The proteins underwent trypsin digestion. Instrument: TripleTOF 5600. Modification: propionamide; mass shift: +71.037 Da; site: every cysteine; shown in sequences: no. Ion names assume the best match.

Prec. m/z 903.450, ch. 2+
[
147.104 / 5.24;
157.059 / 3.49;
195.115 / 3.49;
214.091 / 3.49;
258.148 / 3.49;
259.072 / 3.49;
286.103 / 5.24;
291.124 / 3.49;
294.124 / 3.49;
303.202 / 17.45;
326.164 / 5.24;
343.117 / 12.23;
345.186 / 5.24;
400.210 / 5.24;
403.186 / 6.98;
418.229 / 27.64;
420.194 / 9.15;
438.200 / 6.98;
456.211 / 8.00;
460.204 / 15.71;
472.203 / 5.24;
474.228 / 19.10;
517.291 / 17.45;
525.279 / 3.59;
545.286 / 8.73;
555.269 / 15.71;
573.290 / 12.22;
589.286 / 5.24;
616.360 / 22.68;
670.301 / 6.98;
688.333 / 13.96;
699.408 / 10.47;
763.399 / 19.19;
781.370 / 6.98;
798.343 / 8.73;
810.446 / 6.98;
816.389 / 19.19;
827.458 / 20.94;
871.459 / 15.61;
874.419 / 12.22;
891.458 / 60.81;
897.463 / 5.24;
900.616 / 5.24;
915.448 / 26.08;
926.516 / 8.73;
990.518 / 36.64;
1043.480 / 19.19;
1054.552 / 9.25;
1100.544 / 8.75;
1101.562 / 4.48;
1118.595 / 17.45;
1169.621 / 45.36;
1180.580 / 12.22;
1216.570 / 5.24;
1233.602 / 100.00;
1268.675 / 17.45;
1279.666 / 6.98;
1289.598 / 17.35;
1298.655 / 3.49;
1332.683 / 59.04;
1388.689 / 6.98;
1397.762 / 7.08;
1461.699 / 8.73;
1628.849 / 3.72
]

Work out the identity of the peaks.
mz,ion
303.202,y3 +GVK
418.229,y4 +D
517.291,y5 +V
616.360,y6 +V
763.399,y7 +M(+15.99)
891.458,y8 +Q
990.518,y9 +V
1118.595,y10 +Q
1233.602,y11 +D
1332.683,y12 +V
1461.699,y13 +E
258.148,b3 +LGS
474.228,b5 +SE
573.290,b6 +V
816.389,b8 +DQ
915.448,b9 +V
1043.480,b10 +Q
1289.598,b12 +M(+15.99)V
1388.689,b13 +V
827.458,y8-CH4SO
874.419,y8-NH3
1101.562,y10-NH3
1216.570,y11-NH3
1268.675,y12-CH4SO
456.211,b5-H2O
555.269,b6-H2O
670.301,b7-H2O
472.203,internal-EVDQ

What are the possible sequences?
LGSSEVDQVQM(+15.99)VVDGVK
Reliability: very strong, 99%
Alternatives: n/a

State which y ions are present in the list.
y3, y4, y5, y6, y7, y8, y9, y10, y11, y12 and y13.

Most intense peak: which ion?
The peak at m/z 1233.602 belongs to y11, i.e. the last 11 residues (DQVQMVVDGVK), charge 1+.